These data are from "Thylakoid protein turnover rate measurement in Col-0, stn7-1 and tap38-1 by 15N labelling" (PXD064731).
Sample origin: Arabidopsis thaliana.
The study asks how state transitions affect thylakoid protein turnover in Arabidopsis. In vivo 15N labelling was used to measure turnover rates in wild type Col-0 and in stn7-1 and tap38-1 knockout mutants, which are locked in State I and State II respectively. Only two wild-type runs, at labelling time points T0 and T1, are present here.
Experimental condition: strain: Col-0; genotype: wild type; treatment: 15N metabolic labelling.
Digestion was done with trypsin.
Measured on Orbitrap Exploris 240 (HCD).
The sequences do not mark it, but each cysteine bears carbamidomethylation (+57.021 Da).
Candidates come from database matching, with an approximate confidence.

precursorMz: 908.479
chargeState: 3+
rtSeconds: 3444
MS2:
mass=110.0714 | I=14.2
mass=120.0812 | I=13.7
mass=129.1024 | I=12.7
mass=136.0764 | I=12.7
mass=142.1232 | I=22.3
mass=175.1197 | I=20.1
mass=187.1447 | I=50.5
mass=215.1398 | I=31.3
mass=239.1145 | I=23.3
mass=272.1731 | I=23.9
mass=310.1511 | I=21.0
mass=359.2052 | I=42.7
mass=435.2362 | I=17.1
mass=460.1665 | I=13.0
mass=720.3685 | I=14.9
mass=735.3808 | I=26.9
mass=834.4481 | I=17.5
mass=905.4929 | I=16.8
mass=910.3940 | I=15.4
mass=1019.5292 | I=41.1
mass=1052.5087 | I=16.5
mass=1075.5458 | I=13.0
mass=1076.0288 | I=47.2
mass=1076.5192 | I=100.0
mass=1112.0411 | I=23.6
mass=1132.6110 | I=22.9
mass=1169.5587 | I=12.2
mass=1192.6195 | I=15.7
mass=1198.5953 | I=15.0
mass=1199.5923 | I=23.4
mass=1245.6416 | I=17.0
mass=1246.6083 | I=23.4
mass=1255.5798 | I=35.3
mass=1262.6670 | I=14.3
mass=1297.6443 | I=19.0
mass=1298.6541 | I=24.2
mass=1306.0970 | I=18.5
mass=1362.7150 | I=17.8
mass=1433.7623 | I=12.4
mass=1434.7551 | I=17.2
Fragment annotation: 175.1197 (y1 +R); 272.1731 (y2 +P); 359.2052 (y3 +S); 735.3808 (y6 +NYV); 834.4481 (y7 +V); 905.4929 (y8 +A); 1019.5292 (y9 +N); 1132.6110 (y10 +I); 1362.7150 (y12 +TE); 239.1145 (b2 +TH); 310.1511 (b3 +A); 110.0714 (imm. H); 136.0764 (imm. Y)
Call: THAPLGSLNSVGGVATEINAVNYVSPR
Probability: 0.90
Could also be: none
Intensity explained: 32% | Backbone bonds with an ion: 11 of 26 | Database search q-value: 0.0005 | Specificity: one end was not made by the enzyme | Order not shown by the fragments: T1-H2, P4-A15, T16-E17, N22-V24